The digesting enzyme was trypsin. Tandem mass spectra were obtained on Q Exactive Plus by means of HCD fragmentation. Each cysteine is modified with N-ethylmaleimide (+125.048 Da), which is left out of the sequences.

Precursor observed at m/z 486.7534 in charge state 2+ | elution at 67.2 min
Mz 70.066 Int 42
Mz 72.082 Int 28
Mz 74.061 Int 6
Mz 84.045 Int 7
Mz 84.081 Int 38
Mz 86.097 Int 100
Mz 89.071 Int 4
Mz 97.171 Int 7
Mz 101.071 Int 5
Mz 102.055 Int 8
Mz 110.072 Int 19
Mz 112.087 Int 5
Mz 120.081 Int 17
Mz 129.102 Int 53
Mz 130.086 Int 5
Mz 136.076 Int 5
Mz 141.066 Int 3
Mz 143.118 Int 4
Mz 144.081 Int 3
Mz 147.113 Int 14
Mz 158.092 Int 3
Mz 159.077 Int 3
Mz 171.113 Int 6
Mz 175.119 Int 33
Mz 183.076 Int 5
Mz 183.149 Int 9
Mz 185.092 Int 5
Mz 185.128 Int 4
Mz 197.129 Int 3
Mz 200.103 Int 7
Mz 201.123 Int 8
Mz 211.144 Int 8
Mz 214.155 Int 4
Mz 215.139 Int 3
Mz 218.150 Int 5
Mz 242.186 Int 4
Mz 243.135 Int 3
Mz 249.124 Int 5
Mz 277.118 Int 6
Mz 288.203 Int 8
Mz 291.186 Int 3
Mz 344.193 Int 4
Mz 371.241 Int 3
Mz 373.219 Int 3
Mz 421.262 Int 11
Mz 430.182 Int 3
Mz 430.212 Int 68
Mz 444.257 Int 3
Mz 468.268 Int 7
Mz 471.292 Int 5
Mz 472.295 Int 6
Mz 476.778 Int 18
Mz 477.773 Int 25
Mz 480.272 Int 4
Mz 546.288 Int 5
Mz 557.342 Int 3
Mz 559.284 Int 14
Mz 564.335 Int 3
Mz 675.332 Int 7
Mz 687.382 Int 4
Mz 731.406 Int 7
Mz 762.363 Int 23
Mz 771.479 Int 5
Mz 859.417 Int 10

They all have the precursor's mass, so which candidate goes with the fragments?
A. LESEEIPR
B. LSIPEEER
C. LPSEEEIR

The answer is C, LPSEEEIR. Matched ions (b and y): 4 for A, 4 for B and 8 for C.

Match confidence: very strong, 99%
Peak labels: immonium P at 70.066, immonium E-H2O at 84.045, immonium L/I at 86.097, immonium E at 102.055, immonium R-NH3 at 112.087, y1-NH3 at 158.092, y1 at 175.119, a2 at 183.149, int. PS at 185.092, b2 at 211.144, int. EI-CO at 215.139, int. EI at 243.135, y2 at 288.203, y7++ at 430.212, y4 at 546.288, y5 at 675.332, y6 at 762.363, y7 at 859.417